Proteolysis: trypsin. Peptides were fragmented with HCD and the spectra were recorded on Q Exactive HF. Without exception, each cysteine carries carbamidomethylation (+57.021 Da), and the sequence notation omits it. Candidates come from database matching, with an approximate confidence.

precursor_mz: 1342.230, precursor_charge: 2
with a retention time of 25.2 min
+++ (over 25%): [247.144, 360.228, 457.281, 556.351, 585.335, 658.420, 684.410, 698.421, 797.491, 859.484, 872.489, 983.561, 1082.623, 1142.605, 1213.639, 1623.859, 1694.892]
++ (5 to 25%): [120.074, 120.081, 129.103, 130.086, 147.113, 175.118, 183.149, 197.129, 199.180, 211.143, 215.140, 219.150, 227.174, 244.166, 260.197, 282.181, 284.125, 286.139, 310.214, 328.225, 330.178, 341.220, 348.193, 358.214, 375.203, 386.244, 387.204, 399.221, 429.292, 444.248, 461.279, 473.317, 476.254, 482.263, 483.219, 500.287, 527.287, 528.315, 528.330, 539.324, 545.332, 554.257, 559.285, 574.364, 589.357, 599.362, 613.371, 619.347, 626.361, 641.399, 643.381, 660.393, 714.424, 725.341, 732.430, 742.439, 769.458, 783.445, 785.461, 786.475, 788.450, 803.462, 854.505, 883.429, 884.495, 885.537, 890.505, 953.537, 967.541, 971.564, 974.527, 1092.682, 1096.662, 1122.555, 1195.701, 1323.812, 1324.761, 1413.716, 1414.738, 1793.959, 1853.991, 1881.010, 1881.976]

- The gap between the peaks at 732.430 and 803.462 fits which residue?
  Taking the difference yields 71.032, in agreement with alanine (A), residue mass 71.037.

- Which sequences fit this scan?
  FVLLTSAASVAPLAEAPADAQASELLK (high, 99%)

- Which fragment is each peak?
  120.081 → imm F
129.103 → y1-H2O+
130.086 → y1-NH3+
147.113 → y1+
183.149 → internal-PL-CO
197.129 → internal-LT-H2O
199.180 → internal-LL-CO
211.143 → internal-PL
215.140 → internal-LT
219.150 → a2+
227.174 → internal-LL
247.144 → b2+
260.197 → y2+
282.181 → internal-APL
284.125 → internal-PAD
310.214 → internal-LLT-H2O
328.225 → internal-LLT
360.228 → b3+
473.317 → b4+
482.263 → internal-PLAEA
483.219 → internal-PADAQ
554.257 → internal-PADAQA
556.351 → b5-H2O+
574.364 → b5+
589.357 → y5+
643.381 → b6-H2O+
660.393 → y6+
714.424 → b7-H2O+
732.430 → b7+
785.461 → b8-H2O+
788.450 → y7+
803.462 → b8+
859.484 → y8+
872.489 → b9-H2O+
890.505 → b9+
971.564 → b10-H2O+
974.527 → y9+
1142.605 → y11+
1213.639 → y12+
1413.716 → y14+
1623.859 → y16+
1694.892 → y17+
1793.959 → y18+
1881.010 → y19+

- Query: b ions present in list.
  b2, b3, b4, b5, b7, b8 and b9.

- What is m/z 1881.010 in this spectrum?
  The peak at m/z 1881.010 is y19+: the last 19 residues (SVAPLAEAPADAQASELLK), charge 1+.

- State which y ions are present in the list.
  y1, y2, y5, y6, y7, y8, y9, y11, y12, y14, y16, y17, y18 and y19.

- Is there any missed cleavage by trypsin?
  No missed cleavages.